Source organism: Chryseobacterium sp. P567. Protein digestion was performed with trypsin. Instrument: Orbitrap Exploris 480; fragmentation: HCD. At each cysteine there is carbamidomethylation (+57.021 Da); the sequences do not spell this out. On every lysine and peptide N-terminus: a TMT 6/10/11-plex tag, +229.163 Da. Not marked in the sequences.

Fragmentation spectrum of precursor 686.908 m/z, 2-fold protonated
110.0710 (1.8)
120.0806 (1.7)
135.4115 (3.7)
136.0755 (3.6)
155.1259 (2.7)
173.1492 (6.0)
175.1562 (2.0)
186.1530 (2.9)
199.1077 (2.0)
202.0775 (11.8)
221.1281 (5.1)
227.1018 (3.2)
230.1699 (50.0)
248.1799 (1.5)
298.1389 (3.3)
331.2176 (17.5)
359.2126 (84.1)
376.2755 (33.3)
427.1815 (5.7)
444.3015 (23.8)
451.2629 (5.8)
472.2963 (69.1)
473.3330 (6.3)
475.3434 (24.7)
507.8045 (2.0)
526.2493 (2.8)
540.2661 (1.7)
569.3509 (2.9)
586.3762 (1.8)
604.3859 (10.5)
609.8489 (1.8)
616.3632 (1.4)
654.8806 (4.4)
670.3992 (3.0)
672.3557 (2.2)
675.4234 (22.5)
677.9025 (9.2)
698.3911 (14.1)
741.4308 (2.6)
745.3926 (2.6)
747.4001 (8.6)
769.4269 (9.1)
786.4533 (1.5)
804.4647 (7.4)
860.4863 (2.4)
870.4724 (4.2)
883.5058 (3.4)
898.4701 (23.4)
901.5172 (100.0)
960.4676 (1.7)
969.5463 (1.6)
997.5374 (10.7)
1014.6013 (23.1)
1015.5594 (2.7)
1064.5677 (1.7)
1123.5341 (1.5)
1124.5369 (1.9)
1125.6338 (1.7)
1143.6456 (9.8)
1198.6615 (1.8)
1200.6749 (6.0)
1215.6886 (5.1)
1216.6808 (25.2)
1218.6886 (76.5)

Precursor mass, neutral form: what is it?
Mass (neutral) 1371.801 Da, computed as (m/z − 1.00728) × 2.

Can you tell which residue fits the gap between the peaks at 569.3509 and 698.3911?
The gap amounts to 129.0402; the matching residue is glutamate (E) at residue mass 129.0426.

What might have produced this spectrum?
ELPEAEVK (secure)

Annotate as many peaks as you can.
y1 (376.2755), y2 (475.3434), y3 (604.3859), y4 (675.4234), y5 (804.4647), y6 (901.5172), y6 2+ (451.2629), y7 (1014.6013), y7 2+ (507.8045), b1 (359.2126), b2 (472.2963), b3 (569.3509), b4 (698.3911), b5 (769.4269), b6 (898.4701), b7 (997.5374), y3-H2O (586.3762), y5-H2O (786.4533), y6-H2O (883.5058), a1 (331.2176), a2 (444.3015), a4 (670.3992), a5 (741.4308), a6 (870.4724), a7 (969.5463), p-H2O 2+ (677.9025), internal PE-CO (199.1077), internal PE (227.1018), internal PEA (298.1389), internal PEAE (427.1815), internal PEAEV (526.2493), whole tag (230.1699)